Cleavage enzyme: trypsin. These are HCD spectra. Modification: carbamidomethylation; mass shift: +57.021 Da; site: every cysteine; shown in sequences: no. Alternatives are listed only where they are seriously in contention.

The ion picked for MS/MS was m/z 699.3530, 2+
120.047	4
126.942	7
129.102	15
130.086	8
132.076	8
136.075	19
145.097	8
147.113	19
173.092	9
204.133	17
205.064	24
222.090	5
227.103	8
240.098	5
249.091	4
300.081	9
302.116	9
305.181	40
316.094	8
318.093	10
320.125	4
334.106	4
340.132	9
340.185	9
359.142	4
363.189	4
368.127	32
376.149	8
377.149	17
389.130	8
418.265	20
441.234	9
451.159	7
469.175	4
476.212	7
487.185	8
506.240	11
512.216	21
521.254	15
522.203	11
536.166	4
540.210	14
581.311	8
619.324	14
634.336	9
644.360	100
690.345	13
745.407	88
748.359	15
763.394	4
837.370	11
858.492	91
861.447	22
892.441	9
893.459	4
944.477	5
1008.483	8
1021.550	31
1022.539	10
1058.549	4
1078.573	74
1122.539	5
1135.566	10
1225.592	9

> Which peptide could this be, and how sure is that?
ATM[Oxidation]GYITPEITGK, 99%

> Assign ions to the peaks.
y1 +K 147.113
y2 +G 204.133
y3 +T 305.181
y4 +I 418.265
y6 +PE 644.360
y7 +T 745.407
y8 +I 858.492
y9 +Y 1021.550
y10 +G 1078.573
b2 +AT 173.092
b3 +M[Oxidation] 320.125
b4 +G 377.149
b5 +Y 540.210
y1-H2O 129.102
y1-NH3 130.086
b3-H2O 302.116
b4-H2O 359.142
b5-CH4SO 476.212
b5-H2O 522.203
a2 145.097
a5 512.216
parent-H2O 2+ 690.345
internal M[Oxidation]G 205.064
internal PE 227.103
internal TM[Oxidation] 249.091
internal PEI 340.185
internal M[Oxidation]GY 368.127
internal ITPE 441.234
internal TM[Oxidation]GY 469.175
Y immonium 136.075

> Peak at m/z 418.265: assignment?
m/z 418.265, ion y4, the last 4 residues (ITGK), charge 1+.